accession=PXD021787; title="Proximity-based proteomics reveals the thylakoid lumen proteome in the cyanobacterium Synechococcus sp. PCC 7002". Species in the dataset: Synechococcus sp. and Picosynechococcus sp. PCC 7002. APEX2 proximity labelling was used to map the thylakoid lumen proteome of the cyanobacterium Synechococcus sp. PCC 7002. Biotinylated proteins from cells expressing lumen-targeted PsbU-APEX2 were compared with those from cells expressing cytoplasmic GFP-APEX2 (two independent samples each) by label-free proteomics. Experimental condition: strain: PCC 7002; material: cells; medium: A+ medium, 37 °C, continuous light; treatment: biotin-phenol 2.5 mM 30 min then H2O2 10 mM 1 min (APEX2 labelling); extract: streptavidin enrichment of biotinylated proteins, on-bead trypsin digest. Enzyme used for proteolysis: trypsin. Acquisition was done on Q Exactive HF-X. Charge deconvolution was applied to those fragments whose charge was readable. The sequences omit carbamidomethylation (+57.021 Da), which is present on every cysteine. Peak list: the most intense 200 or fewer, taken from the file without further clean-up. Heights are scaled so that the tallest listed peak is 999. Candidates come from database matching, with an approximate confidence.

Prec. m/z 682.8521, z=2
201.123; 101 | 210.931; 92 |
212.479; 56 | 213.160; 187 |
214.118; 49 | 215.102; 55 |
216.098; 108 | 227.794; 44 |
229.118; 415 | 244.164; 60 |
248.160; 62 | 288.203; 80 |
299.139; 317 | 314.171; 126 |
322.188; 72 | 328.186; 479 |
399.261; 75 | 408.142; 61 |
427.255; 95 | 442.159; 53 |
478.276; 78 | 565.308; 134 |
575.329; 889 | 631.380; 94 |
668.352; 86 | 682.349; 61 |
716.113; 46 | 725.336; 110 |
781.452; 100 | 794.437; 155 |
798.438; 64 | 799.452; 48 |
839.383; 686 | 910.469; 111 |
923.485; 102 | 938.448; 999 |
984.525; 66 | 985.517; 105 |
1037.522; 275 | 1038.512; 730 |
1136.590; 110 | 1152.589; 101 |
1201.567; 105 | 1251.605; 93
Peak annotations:
| m/z | ion |
|---|---|
| 322.188 | y2 |
| 478.276 | y4 |
| 565.308 | y5 |
| 725.336 | y6 |
| 839.383 | y7 |
| 938.448 | y8 |
| 1037.522 | y9 |
| 1136.590 | y10 |
| 1251.605 | y11 |
| 229.118 | b2 |
| 328.186 | b3 |
| 427.255 | b4 |
| 201.123 | a2 |
| 399.261 | a4 |
| 214.118 | internal VN |
| 215.102 | internal DV |
| 314.171 | internal DVV |
Candidates:
- IDVVVNCSGVFR (confidence 99%)
Modified residues: only the fixed ones | Molecular formula: C59H97N17O18S | Monoisotopic mass: 1363.6918 Da | Error: -1.6 ppm | Bond coverage: 9 of 11